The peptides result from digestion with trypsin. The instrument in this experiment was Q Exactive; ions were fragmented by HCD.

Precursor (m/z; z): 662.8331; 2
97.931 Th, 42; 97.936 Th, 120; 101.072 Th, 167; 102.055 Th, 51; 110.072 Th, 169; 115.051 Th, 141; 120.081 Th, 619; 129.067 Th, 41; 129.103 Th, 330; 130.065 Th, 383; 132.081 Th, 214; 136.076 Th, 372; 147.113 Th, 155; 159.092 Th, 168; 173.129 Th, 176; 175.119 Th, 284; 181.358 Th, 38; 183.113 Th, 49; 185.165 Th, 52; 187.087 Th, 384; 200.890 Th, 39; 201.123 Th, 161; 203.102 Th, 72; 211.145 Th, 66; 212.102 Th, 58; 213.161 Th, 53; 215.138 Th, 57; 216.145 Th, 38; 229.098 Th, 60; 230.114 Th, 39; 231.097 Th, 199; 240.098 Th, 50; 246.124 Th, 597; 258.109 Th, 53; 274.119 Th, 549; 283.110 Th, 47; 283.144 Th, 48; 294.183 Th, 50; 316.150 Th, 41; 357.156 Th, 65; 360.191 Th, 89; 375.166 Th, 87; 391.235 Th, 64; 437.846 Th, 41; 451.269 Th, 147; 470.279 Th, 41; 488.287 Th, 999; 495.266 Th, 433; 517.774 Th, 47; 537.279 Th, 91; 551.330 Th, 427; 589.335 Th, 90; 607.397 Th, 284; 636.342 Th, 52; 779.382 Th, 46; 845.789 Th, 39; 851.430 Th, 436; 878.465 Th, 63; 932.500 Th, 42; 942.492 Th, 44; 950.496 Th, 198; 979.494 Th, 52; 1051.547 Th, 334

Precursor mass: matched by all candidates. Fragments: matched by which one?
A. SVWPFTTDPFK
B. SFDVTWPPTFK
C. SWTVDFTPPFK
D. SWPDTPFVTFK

Result: C, SWTVDFTPPFK. Match counts for b and y ions: 3 for A, 3 for B, 10 for C and 4 for D.

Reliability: confident
Fragment matches:
- 120.081: imm F
- 129.103: y1-H2O
- 147.113: y1
- 159.092: imm W
- 173.129: TV-CO internal
- 183.113: TV-H2O internal
- 201.123: TV internal
- 246.124: a2
- 274.119: b2
- 294.183: y2
- 316.150: TVD internal
- 357.156: b3-H2O
- 360.191: y6-NH3²⁺
- 375.166: b3
- 391.235: y3
- 470.279: y4-H2O
- 488.287: y4
- 589.335: y5
- 851.430: y7
- 950.496: y8
- 1051.547: y9